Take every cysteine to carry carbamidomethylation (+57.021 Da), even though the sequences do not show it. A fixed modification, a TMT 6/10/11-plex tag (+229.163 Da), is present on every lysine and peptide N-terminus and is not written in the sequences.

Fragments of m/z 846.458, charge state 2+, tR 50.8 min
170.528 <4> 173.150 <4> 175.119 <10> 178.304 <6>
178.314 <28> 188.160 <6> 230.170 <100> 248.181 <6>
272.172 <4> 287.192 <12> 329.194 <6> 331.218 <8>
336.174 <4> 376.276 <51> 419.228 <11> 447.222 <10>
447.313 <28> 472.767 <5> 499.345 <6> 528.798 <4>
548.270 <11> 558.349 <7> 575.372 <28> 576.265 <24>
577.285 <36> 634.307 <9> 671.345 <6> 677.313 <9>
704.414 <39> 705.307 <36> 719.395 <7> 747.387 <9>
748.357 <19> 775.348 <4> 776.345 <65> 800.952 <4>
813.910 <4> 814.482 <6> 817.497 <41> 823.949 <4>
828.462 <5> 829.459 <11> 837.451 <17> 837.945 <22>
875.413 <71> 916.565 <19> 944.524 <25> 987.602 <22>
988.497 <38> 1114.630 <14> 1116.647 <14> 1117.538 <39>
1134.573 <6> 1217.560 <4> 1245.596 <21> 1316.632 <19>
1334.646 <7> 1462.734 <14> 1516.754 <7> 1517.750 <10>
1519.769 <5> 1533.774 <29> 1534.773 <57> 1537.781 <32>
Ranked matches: {"GCEEAVIEQAK": "99%"}
Molecular formula: C66[13C]8H124N16[15N]2O24S; Theoretical neutral mass: 1690.8966 Da; Matched intensity: 63%; Bonds covered: 10 of 10; Order not shown by the fragments: none
Peak annotations:
230.170: intact tag
875.413: b6
776.345: b5
376.276: y1
817.497: y5
704.414: y4
1117.538: b8
988.497: b7
705.307: b4
575.372: y3
447.313: y2
576.265: b3
837.945: precursor-17(2+)
987.602: y7
1245.596: b9
916.565: y6
1316.632: b10
837.451: precursor-18(2+)
1116.647: y8
287.192: b1
419.228: a2
548.270: a3
447.222: b2
677.313: a4
558.349: y3-17

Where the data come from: The material is from Arabidopsis thaliana. Conditions of this sample: strain: Col-4; material: seedlings; genotype: wild type; medium: half-strength Murashige and Skoog, 1% sucrose, agar; fraction: 5. Proteins were cut into peptides with trypsin. Run on Orbitrap Fusion Lumos, fragmented with HCD.